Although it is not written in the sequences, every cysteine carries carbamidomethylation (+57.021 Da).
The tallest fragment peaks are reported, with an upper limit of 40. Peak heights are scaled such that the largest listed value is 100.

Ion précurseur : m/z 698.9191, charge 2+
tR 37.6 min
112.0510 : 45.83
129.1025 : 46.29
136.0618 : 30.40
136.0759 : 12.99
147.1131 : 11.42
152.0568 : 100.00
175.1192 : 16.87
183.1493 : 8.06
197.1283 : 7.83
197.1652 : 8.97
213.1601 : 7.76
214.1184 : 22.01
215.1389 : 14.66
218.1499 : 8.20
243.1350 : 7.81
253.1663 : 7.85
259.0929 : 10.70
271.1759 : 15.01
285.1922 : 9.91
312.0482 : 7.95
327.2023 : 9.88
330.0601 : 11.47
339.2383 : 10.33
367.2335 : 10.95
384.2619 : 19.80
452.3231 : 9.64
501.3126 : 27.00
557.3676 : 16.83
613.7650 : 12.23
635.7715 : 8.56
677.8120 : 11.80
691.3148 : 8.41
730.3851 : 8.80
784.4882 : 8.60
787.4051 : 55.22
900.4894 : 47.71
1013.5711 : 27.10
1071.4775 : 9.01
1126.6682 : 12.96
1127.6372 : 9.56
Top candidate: (+43.01)-KVLIIGGGDGGVLR
Certainty: 0.99
Formula: C61H109N19O18 | Precursor error: +2.8 ppm | Share of listed intensity explained: 38% | Bonds covered: 7 of 13 | Protein match: Spermidine synthase (SRM, P19623) | Residues: 96-109 | Protein's organism: Homo sapiens | Neutral mass: 1395.824 Da
Interpreted peaks: y1 (175.1192) | int. GGV (214.1184) | b2-H2O (253.1663) | b2 (271.1759) | int. GGVL (327.2023) | b3-NH3 (367.2335) | b3 (384.2619) | y5 (501.3126) | y8 (730.3851) | y9 (787.4051) | y10 (900.4894) | y11 (1013.5711) | y12 (1126.6682)

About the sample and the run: Organism: Homo sapiens. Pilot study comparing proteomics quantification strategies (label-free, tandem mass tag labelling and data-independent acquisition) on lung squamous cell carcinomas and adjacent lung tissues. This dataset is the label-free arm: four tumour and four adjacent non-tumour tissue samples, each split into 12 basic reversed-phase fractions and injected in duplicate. Experimental condition: material: lung tissue; clinical group: lung squamous cell carcinoma tumor; method: label-free LC-MS/MS, Q Exactive, basic reversed-phase fractionation; fraction: bRPLC fraction 05. Cleavage enzyme: trypsin. For these spectra the fragmentation method was HCD.